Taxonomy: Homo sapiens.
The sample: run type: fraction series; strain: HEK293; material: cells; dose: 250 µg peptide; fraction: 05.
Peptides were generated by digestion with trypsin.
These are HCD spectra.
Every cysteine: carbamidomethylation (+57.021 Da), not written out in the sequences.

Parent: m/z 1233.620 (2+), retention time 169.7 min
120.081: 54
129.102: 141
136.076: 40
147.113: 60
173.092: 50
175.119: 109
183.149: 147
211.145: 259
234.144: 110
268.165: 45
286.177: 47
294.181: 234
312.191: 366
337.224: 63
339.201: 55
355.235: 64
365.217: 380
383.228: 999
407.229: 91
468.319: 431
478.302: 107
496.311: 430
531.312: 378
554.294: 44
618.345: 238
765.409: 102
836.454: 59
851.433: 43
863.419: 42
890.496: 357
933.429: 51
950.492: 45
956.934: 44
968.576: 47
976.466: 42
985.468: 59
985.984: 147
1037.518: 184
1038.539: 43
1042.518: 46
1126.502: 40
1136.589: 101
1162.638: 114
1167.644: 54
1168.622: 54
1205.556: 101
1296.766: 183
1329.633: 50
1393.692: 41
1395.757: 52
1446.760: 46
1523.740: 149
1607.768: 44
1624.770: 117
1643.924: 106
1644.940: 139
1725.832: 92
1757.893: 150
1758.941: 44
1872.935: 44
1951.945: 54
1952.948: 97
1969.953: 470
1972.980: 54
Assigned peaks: 120.081 [immonium F] | 129.102 [y1-H2O] | 147.113 [y1] | 173.092 [internal-TA] | 183.149 [a2] | 211.145 [b2] | 234.144 [y2] | 268.165 [internal-LTA-H2O] | 286.177 [internal-LTA] | 294.181 [b3-H2O] | 312.191 [b3] | 355.235 [a4] | 365.217 [b4-H2O] | 383.228 [b4] | 468.319 [a5] | 478.302 [b5-H2O] | 496.311 [b5] | 531.312 [y5] | 618.345 [y6] | 765.409 [y7] | 836.454 [y8] | 863.419 [y17²⁺] | 950.492 [y9] | 976.466 [y19-H2O²⁺] | 985.468 [y19²⁺] | 1037.518 [y10] | 1136.589 [y11] | 1523.740 [y15] | 1607.768 [y16-NH3] | 1624.770 [y16] | 1725.832 [y17] | 1951.945 [y19-H2O] | 1952.948 [y19-NH3] | 1969.953 [y19]
Possible identities:
#1 PLTALPFTTGSQDVSNAFSPSISK with an M+1 precursor: very likely, 90%
PTMs: none | Molecular formula: C110H173N27O37 | Matched intensity: 72% | Backbone bonds with an ion: 16 of 23 | Protein match: SEC23-interacting protein (SEC23IP, Q9Y6Y8) | Protein positions: 116-139 | Protein's organism: Homo sapiens | Observed mass: 2465.225 Da (M+1 peak)